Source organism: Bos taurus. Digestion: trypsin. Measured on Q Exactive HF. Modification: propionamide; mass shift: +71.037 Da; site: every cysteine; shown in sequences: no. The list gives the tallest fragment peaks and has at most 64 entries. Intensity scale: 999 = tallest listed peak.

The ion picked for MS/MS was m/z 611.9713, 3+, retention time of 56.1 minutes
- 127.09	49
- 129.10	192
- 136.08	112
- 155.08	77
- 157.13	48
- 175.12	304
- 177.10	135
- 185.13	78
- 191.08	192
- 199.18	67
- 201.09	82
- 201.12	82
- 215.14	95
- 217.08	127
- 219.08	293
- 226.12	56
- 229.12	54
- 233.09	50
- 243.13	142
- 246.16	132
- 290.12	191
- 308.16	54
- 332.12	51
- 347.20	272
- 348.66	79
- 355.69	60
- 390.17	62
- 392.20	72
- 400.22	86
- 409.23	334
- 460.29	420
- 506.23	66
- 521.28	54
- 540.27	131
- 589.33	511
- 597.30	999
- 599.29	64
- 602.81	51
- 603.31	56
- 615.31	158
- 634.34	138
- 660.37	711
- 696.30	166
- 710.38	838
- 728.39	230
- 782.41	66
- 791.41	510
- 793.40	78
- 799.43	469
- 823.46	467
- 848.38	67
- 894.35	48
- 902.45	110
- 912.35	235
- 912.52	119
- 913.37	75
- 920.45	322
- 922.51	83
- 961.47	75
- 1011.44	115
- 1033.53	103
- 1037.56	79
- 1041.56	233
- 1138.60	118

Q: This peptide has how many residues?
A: Peptide length = 17 residues.

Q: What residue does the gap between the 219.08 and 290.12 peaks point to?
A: They sit 71.04 apart, and that matches alanine (A) (residue mass 71.04).

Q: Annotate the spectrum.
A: 175.12: y(1) +R, 409.23: y(3) +PH, 540.27: y(4) +M, 597.30: y(5) +G, 710.38: y(6) +I, 355.69: y(6)++, 823.46: y(7) +I, 1037.56: y(9) +DV, 1138.60: y(10) +T, 219.08: b(2) +M(+15.99)A, 290.12: b(3) +A, 696.30: b(7), 1011.44: b(10) +TDV, 392.20: y(3)-NH3, 155.08: b(2)-CH4SO, 226.12: b(3)-CH4SO, 848.38: b(9)-CH4SO, 191.08: a(2), 136.08: immonium Y

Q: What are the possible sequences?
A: M(+15.99)AAYSGVTDVIIGMPHR (confidence 0.99)
Apparently also in the isolation window: KTQEQLALEMAELTAR (3+, m/z 611.32): 246.16: y(2), 347.20: y(3), 460.29: y(4), 589.33: y(5), 615.31: b(5), 660.37: y(6), 728.39: b(6), 791.41: y(7), 799.43: b(7), 920.45: y(8), 1033.53: y(9), 1041.56: b(9)